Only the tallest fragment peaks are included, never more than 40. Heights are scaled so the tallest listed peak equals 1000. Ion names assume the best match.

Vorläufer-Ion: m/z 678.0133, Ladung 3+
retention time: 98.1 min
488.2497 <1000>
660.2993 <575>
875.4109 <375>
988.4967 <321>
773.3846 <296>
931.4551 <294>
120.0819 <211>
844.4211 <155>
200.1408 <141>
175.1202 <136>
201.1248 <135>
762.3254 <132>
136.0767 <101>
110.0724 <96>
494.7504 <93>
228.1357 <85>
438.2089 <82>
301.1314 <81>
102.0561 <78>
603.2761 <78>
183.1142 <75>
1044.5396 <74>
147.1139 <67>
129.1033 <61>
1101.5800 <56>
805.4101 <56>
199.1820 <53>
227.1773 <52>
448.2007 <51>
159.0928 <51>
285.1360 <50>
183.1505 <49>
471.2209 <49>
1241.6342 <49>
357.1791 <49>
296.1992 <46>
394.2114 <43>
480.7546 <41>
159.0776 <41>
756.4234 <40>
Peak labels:
y1: 175.1202
y4: 488.2497
y5: 603.2761
y6: 660.2993
y7: 773.3846
y8: 844.4211
y9: 931.4551
y10: 1044.5396
b2: 301.1314
b6: 762.3254
b7: 875.4109
b7 2+: 438.2089
b8: 988.4967
b8 2+: 494.7504
b9: 1101.5800
y4-NH3: 471.2209
b11-H2O: 1241.6342
int SA: 159.0776
int LS-H2O: 183.1142
int LL-CO: 199.1820
int LS: 201.1248
int LL: 227.1773
int ALGD: 357.1791
immonium E: 102.0561
immonium H: 110.0724
immonium F: 120.0819
immonium Y: 136.0767
Best match: YHQGFELLLSALGDPSER (secure, 99%)
Modified residues: none
Calculated monoisotopic mass: 2031.0062 Da
Bonds covered: 11 of 17
Protein match: RAB11-binding protein RELCH (RELCH, Q9P260)

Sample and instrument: The sample was obtained from Homo sapiens. Experimental condition: material: saliva; clinical group: healthy; fraction: 4. Cleaved with trypsin. Precursors were fragmented using HCD.